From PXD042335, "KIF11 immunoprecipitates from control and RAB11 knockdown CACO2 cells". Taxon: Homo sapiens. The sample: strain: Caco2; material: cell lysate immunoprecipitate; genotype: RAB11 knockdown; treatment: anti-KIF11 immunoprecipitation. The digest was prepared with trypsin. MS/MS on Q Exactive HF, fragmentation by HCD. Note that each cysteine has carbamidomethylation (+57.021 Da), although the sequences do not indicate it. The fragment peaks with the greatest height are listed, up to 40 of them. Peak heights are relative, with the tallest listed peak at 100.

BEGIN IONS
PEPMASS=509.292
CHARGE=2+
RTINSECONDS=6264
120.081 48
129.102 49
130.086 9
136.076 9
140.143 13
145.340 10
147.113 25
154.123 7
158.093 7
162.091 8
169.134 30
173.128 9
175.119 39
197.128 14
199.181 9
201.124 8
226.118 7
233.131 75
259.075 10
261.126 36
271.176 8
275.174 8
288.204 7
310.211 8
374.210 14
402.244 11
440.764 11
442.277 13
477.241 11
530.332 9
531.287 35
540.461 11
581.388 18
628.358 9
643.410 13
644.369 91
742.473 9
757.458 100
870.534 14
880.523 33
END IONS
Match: M(ox)LLIENLR (99%)
Monoisotopic mass: 1016.5689 Da
Intensity explained: 54%
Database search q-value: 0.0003
From protein: Integrin beta-4 (ITGB4, P16144)
Residues: 1282-1289
Protein's organism: Homo sapiens
Peaks accounted for:
- y1-NH3, 158.093
- y1, 175.119
- b2-CH4SO, 197.128
- a2, 233.131
- b2, 261.126
- y2-NH3, 271.176
- y2, 288.204
- b3-CH4SO, 310.211
- b3, 374.210
- y3, 402.244
- y4, 531.287
- y5, 644.369
- y6, 757.458
- y7, 870.534